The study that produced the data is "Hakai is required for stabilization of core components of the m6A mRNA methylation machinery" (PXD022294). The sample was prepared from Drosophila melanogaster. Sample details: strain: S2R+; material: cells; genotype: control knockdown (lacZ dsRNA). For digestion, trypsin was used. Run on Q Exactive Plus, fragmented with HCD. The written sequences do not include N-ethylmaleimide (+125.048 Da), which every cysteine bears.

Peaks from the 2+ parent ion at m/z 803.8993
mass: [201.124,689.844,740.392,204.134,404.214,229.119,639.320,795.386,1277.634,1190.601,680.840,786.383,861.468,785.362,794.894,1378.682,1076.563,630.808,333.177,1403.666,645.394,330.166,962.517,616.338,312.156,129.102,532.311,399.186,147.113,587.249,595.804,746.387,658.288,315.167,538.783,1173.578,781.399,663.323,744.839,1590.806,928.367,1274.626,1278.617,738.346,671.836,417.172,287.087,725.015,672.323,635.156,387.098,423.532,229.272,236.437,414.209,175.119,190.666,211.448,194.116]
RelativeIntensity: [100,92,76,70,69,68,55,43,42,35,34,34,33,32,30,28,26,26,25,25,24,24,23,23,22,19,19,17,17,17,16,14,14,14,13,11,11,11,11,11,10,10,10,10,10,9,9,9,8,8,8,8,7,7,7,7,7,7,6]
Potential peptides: {"DITSNNTTDLKAEGK": "99%"}
Modifications: none
Chemical formula: C65H111N19O28
Error: -0.3 ppm
Bonds covered: 13 of 14
Source protein: E3 SUMO-protein ligase RanBP2 (Nup358, A0A0B4K7J2)
Position in protein: 2439-2453
Neutral mass: 1605.784 Da
Order taken from the database: T8-D9
Peak assignments: 129.102: y1-H2O; 147.113: y1; 201.124: a2; 204.134: y2; 229.119: b2; 312.156: b3-H2O; 315.167: y3-H2O; 330.166: b3; 333.177: y3; 399.186: b4-H2O; 404.214: y4; 417.172: internal TSNN; 532.311: y5; 538.783: y10^2+; 595.804: y11^2+; 630.808: y12-NH3^2+; 639.320: y12^2+; 645.394: y6; 680.840: y13-H2O^2+; 689.844: y13^2+; 746.387: y14^2+; 794.894: precursor-H2O^2+; 795.386: precursor-NH3^2+; 861.468: y8; 962.517: y9; 1076.563: y10; 1173.578: y11-NH3; 1190.601: y11; 1274.626: b12; 1277.634: y12; 1378.682: y13; 1403.666: b13